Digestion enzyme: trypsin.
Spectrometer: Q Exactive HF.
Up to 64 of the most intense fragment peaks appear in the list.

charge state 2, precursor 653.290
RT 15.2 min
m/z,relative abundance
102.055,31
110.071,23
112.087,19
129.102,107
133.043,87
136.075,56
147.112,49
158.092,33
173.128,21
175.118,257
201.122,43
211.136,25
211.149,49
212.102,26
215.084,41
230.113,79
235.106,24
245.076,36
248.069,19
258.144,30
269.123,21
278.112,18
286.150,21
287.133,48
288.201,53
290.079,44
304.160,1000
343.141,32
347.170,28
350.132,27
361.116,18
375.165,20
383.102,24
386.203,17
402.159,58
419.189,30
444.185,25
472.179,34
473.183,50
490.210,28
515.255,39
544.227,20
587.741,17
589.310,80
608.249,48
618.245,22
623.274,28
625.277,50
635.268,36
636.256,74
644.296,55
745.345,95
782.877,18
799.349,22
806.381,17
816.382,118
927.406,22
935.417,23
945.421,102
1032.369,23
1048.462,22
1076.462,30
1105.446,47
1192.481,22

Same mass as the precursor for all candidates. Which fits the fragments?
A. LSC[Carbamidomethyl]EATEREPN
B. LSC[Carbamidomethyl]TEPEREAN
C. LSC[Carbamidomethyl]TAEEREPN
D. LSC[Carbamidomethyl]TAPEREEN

A fits best. Tally of matched b and y ions: 10 for A, 4 for B, 8 for C and 4 for D.

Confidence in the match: firm
Fragment matches:
| m/z | ion |
|---|---|
| 102.06 | imm. E |
| 112.09 | imm. R-NH3 |
| 133.04 | imm. C(cam) |
| 173.13 | a2 |
| 201.12 | b2 |
| 212.10 | y2-H2O |
| 230.11 | y2 |
| 343.14 | b3-H2O |
| 361.12 | int. C[Carbamidomethyl]EA |
| 472.18 | b4-H2O |
| 515.26 | y4 |
| 544.23 | y9-H2O^2+ |
| 587.74 | y10-H2O^2+ |
| 644.30 | y5 |
| 745.35 | y6 |
| 799.35 | y7-NH3 |
| 816.38 | y7 |
| 927.41 | y8-H2O |
| 945.42 | y8 |
| 1048.46 | a9 |
| 1076.46 | b9 |
| 1105.45 | y9 |
| 1192.48 | y10 |